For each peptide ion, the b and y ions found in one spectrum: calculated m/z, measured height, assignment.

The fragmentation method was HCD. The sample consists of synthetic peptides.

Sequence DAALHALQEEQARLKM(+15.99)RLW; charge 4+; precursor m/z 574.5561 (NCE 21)
703.718[100.0] (y17+++)
680.039[31.5] (y16+++)
642.344[28.8] (y15+++)
187.071[27.4] (b2)
738.393[21.9] (y11++)
609.350[19.2] (y9++)
258.108[12.3] (b3)
673.872[12.3] (y10++)
205.097[11.0] (y1)
410.719[9.6] (b8++)
475.241[6.8] (b9++)
535.284[6.8] (y12+++)
545.321[6.8] (y8++)
802.422[6.8] (y12++)
539.762[5.5] (b10++)
596.658[5.5] (y14+++)
692.373[5.5] (b7)
406.569[4.1] (y9+++)
492.598[4.1] (y11+++)
697.709[4.1] (b18+++)
727.397[4.1] (y18+++)
346.690[2.7] (b7++)
371.193[2.7] (b4)
449.584[2.7] (y10+++)
572.979[2.7] (y13+++)
579.289[2.7] (b6)
820.431[2.7] (b8)
508.251[1.4] (b5)
603.791[1.4] (b11++)
621.318[1.4] (y4)
894.483[1.4] (y14++)

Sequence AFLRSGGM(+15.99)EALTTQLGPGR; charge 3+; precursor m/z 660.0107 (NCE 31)
386.215[100.0] (y4)
829.453[83.0] (y8)
499.299[63.0] (y5)
483.229[57.0] (b9++)
728.405[54.0] (y7)
1036.488[49.0] (b10)
518.748[45.0] (b10++)
942.537[39.0] (y9)
627.357[35.0] (y6)
329.193[28.0] (y3)
965.451[27.0] (b9)
1149.572[23.0] (b11)
625.814[18.0] (b12++)
418.708[16.0] (b8++)
836.408[16.0] (b8)
219.113[13.0] (b2)
175.119[11.0] (y1)
575.290[11.0] (b11++)
689.373[11.0] (b7)
488.298[9.0] (b4)
880.460[7.0] (y17++)
1250.620[7.0] (b12)
1013.574[6.0] (y10)
645.330[4.0] (y12++)
232.140[2.0] (y2)
364.706[2.0] (y7++)
632.352[2.0] (b6)
676.337[2.0] (b13++)
796.909[2.0] (b15++)
825.419[2.0] (b16++)
902.457[2.0] (b18++)

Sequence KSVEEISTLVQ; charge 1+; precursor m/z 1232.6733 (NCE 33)
686.372[100.0] (b6)
573.288[69.5] (b5)
987.536[41.5] (b9)
874.452[35.4] (b8)
773.404[32.9] (b7)
444.245[31.7] (b4)
1086.604[21.9] (b10)
147.076[19.5] (y1)
246.145[17.1] (y2)
216.134[15.9] (b2)
315.203[15.9] (b3)

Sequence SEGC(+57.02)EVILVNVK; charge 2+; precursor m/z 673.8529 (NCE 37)
217.082[100.0] (b2)
360.224[85.0] (y3)
459.293[72.0] (y4)
685.461[71.0] (y6)
572.377[65.0] (y5)
147.113[61.0] (y1)
784.529[37.0] (y7)
246.181[34.0] (y2)
274.103[24.0] (b3)
913.572[23.0] (y8)
1130.624[16.0] (y10)
563.177[5.0] (b5)

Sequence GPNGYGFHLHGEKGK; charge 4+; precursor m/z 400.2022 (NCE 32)
555.296[100.0] (y10++)
655.352[49.0] (y6)
453.251[43.0] (y8++)
518.293[42.0] (y5)
204.134[31.0] (y2)
768.436[24.0] (y7)
155.081[21.0] (b2)
665.339[20.0] (y12++)
332.229[18.0] (y3)
526.785[15.0] (y9++)
147.113[13.0] (y1)
328.180[12.0] (y6++)
384.722[11.0] (y7++)
636.828[11.0] (y11++)
302.503[8.0] (y8+++)
370.533[7.0] (y10+++)
905.495[7.0] (y8)
259.650[6.0] (y5++)
269.124[6.0] (b3)
461.272[5.0] (y4)
424.888[4.0] (y11+++)
326.146[3.0] (b4)
351.526[1.0] (y9+++)

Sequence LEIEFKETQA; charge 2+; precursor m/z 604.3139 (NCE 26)
243.134[100.0] (b2)
965.494[49.0] (y8)
852.410[33.0] (y7)
723.367[27.0] (y6)
356.218[10.0] (b3)
576.299[10.0] (y5)
483.251[9.0] (y8++)
485.261[7.0] (b4)
990.514[6.0] (b8)
1094.536[6.0] (y9)
218.114[4.0] (y2)
559.790[3.0] (b9++)
632.329[3.0] (b5)
889.467[3.0] (b7)
319.161[2.0] (y3)
495.761[1.0] (b8++)

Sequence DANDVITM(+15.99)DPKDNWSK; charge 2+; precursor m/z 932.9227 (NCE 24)
874.442[100.0] (y7)
1237.552[60.0] (y10)
515.210[46.0] (b5)
1350.636[44.0] (y11)
416.141[35.0] (b4)
628.294[27.0] (b6)
991.404[27.0] (b9)
875.409[24.0] (y15++)
725.356[20.0] (y12++)
839.891[18.0] (y14++)
989.469[18.0] (y8)
675.822[17.0] (y11++)
534.267[15.0] (y4)
1136.504[15.0] (y9)
234.145[12.0] (y2)
782.869[12.0] (y13++)
729.341[8.0] (b7)
1331.578[8.0] (b12)
649.294[7.0] (y5)
1631.701[7.0] (b14)
619.280[6.0] (y10++)
1445.621[6.0] (b13)
1449.704[6.0] (y12)
420.224[5.0] (y3)
876.377[5.0] (b8)
859.870[4.0] (b15++)
147.113[3.0] (y1)
187.071[3.0] (b2)
301.114[3.0] (b3)
777.389[3.0] (y6)
1564.731[3.0] (y13)
1718.733[3.0] (b15)
816.354[2.0] (b14++)

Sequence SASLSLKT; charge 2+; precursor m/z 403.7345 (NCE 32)
159.076[100.0] (b2)
248.160[78.4] (y2)
448.277[59.5] (y4)
648.393[59.5] (y6)
246.108[27.0] (b3)
120.066[24.3] (y1)
561.361[16.2] (y5)
361.245[13.5] (y3)
719.430[8.1] (y7)
359.193[2.7] (b4)

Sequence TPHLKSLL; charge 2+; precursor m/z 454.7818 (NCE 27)
355.732[100.0] (y6++)
404.258[23.0] (y7++)
132.102[11.0] (y1)
710.456[10.0] (y6)
199.108[7.0] (b2)
573.397[7.0] (y5)
389.235[6.0] (b7++)
460.313[6.0] (y4)
245.186[3.0] (y2)
336.167[3.0] (b3)
449.251[2.0] (b4)
577.346[2.0] (b5)
664.378[2.0] (b6)
777.462[2.0] (b7)

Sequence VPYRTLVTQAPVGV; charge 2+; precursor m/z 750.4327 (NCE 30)
1129.636[100.0] (b10)
371.229[99.0] (y4)
197.128[43.0] (b2)
565.322[31.0] (b10++)
829.493[28.0] (b7)
1058.599[26.0] (b9)
442.266[22.0] (y5)
529.803[18.0] (b9++)
516.293[12.0] (b4)
613.848[11.0] (b11++)
730.425[11.0] (b6)
930.541[11.0] (b8)
274.176[7.0] (y3)
175.108[4.0] (y2)
415.250[3.0] (b7++)
663.382[3.0] (b12++)
671.372[3.0] (y7)
691.893[3.0] (b13++)
465.774[2.0] (b8++)
570.325[2.0] (y6)
617.341[2.0] (b5)
1325.758[2.0] (b12)
118.086[1.0] (y1)
1382.779[1.0] (b13)
1400.790[1.0] (y13)

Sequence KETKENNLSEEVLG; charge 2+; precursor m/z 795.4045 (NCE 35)
651.812[100.0] (b11++)
189.123[81.0] (y2)
957.500[67.0] (b8)
587.291[56.0] (b10++)
1302.617[43.0] (b11)
844.416[32.0] (b7)
1044.532[26.0] (b9)
359.193[25.0] (b3)
479.254[25.0] (b8++)
1173.575[22.0] (b10)
730.373[20.0] (b6)
487.287[19.0] (b4)
258.145[18.0] (b2)
701.346[18.0] (b12++)
522.770[17.0] (b9++)
616.330[16.0] (b5)
1401.686[13.0] (b12)

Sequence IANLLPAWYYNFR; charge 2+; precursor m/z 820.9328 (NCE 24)
1116.526[100.0] (y8)
412.255[34.0] (b4)
299.171[22.0] (b3)
525.340[17.0] (b5)
1229.610[9.0] (y9)
558.767[4.0] (y8++)
762.357[3.0] (y5)
615.309[2.0] (y9++)
948.436[2.0] (y6)
1019.473[2.0] (y7)
1342.694[2.0] (y10)
185.128[1.0] (b2)
599.294[1.0] (y4)

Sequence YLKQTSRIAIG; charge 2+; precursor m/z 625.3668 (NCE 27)
487.293[100.0] (y9++)
845.484[63.0] (y8)
587.851[61.0] (b10++)
531.309[58.0] (b9++)
717.425[39.0] (y7)
973.579[30.0] (y9)
616.378[24.0] (y6)
543.835[19.0] (y10++)
277.155[16.0] (b2)
533.308[14.0] (b4)
495.790[11.0] (b8++)
1061.610[9.0] (b9)
189.123[7.0] (y2)
405.250[6.0] (b3)
439.248[6.0] (b7++)
529.346[3.0] (y5)
634.356[3.0] (b5)
877.489[3.0] (b7)
990.573[3.0] (b8)
260.160[1.0] (y3)
1086.663[1.0] (y10)